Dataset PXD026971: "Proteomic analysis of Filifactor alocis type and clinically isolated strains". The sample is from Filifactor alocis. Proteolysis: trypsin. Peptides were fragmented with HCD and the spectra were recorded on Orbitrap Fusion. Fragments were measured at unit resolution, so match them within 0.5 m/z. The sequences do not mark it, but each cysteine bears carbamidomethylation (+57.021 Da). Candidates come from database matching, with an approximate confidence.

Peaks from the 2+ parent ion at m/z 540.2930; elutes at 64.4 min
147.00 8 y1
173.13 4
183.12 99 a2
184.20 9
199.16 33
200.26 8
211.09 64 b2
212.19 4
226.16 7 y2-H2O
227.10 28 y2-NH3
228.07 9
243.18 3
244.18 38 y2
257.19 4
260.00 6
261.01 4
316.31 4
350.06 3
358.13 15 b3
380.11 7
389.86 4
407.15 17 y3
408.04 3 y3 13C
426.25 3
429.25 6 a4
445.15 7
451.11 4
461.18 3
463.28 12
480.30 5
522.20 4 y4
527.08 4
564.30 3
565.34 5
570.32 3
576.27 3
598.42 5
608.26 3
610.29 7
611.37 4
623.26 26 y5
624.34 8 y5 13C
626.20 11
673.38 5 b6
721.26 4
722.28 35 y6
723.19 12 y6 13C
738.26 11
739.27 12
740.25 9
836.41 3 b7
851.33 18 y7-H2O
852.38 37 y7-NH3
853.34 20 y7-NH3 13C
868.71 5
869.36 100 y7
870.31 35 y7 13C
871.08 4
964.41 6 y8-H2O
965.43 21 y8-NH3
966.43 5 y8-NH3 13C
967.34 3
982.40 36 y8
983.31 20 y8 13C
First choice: PLFVTDYPK
Estimated confidence: confident, 99%
PTMs: none
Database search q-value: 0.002
Observed mass: 1078.571 Da
Residues the ladder does not order: none